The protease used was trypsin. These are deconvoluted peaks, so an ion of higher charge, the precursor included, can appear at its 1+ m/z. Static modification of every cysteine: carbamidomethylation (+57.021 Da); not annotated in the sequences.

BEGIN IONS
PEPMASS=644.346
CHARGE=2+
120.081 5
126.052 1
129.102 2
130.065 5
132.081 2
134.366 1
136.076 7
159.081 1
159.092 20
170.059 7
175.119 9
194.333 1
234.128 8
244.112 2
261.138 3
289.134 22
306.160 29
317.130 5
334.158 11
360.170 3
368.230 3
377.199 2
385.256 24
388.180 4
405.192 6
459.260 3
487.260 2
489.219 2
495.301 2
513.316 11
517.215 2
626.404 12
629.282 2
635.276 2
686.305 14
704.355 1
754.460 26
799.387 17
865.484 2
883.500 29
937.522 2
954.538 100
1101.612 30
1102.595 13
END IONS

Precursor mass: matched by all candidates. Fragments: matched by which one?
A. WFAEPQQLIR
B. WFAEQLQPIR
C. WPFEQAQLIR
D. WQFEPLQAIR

B, that is, WFAEQLQPIR.

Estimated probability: 0.99
Matched peaks: [(120.081, "F immonium"), (159.092, "W immonium"), (175.119, "y1"), (306.160, "a2"), (334.158, "b2"), (368.230, "y3-NH3"), (377.199, "a3"), (385.256, "y3"), (405.192, "b3"), (513.316, "y4"), (626.404, "y5"), (754.460, "y6"), (865.484, "y7-H2O"), (883.500, "y7"), (937.522, "y8-NH3"), (954.538, "y8"), (1101.612, "y9")]